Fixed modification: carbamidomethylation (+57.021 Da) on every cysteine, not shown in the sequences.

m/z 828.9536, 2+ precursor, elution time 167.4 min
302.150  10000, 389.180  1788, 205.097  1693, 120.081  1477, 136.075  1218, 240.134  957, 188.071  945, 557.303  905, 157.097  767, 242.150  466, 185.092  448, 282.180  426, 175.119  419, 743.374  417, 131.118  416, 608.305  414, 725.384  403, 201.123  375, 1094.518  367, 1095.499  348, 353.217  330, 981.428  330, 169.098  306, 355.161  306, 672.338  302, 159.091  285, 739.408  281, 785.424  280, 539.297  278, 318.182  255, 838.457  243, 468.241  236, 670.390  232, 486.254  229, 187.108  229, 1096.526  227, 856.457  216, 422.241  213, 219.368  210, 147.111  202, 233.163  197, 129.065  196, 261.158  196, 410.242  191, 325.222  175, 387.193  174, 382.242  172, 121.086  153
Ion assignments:
205.097  y1 +W
302.150  y2 +P
389.180  y3 +S
187.108  b2 +VS
486.254  b5 +IAD
725.384  b8 +PAA
838.457  b9 +L
169.098  b2-H2O
282.180  b3-H2O
353.217  b4-H2O
468.241  b5-H2O
157.097  int(SP-CO)
185.092  int(SP)
201.123  int(SI)
233.163  int(FI-CO)
240.134  int(PAA)
242.150  int(ALG)
261.158  int(FI)
318.182  int(LGF)
355.161  int(ADPA)
410.242  int(PAALG)
557.303  int(PAALGF)
120.081  immonium F
159.091  immonium W
121.086  immonium F M+1
Shortlist: {"VSIADPAALGFIISPW": "highly likely"}
PTMs: none | Theoretical neutral mass: 1655.8923 Da | Mass error: +0.2 ppm | Backbone bonds with an ion: 7 of 15 | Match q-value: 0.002 | Protein: Tyrosine-protein phosphatase non-receptor type 13 (Ptpn13, Q64512) | Location: 39-54 | Neutral mass: 1655.893 Da

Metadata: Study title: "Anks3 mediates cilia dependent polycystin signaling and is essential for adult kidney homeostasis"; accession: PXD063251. The material is from Mus musculus. Recorded for this sample: strain: Pkd1 flox/flox; Pax8rtTA; TetOCre; material: primary kidney cell culture; extract: anti-Anks3 immunoprecipitate, 75 kDa gel band. Digestion of the proteins employed trypsin. Acquisition was done on Q Exactive Plus.